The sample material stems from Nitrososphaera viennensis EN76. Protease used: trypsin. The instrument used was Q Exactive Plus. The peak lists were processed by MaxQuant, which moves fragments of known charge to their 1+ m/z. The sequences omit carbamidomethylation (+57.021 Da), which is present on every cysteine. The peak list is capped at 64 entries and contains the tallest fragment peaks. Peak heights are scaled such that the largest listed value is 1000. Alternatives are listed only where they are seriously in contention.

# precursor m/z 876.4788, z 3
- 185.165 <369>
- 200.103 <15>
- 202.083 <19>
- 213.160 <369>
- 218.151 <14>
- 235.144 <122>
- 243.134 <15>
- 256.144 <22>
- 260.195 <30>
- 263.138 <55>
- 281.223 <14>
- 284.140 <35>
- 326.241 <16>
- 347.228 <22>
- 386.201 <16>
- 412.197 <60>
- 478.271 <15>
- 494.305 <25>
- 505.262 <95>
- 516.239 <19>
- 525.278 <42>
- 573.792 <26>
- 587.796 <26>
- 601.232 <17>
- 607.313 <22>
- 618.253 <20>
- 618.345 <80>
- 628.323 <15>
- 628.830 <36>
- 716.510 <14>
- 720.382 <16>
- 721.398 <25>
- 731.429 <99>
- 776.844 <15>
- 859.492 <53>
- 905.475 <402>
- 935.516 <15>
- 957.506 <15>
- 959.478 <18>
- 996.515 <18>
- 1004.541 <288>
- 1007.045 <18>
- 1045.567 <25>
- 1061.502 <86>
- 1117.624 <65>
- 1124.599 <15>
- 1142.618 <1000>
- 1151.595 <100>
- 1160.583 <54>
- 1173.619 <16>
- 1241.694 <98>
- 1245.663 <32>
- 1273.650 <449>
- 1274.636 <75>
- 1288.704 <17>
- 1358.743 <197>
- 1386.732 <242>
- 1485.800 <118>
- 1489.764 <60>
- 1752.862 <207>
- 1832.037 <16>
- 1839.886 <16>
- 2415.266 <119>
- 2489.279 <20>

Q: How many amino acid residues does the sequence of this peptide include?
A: 22 residues in total.

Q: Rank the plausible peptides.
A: IVITEIEHHSNIVPWQILTQEK [high]

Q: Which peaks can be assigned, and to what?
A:
y4	505.26
y5	618.35
y6	731.43
y7	859.49
y8	1045.57
y9	1142.62
y10	1241.69
y19++	1151.60
y20	2415.27
b2	213.16
b3	326.24
b8	935.52
b11	1273.65
b12	1386.73
b13	1485.80
y3-H2O	386.20
y9-H2O	1124.60
b11-H2O++	628.32
a2	185.17
a11	1245.66
a12	1358.74
int. SN	202.08
int. EI	243.13
int. PW-CO	256.14
int. PW	284.14
int. PWQ	412.20
int. PWQI	525.28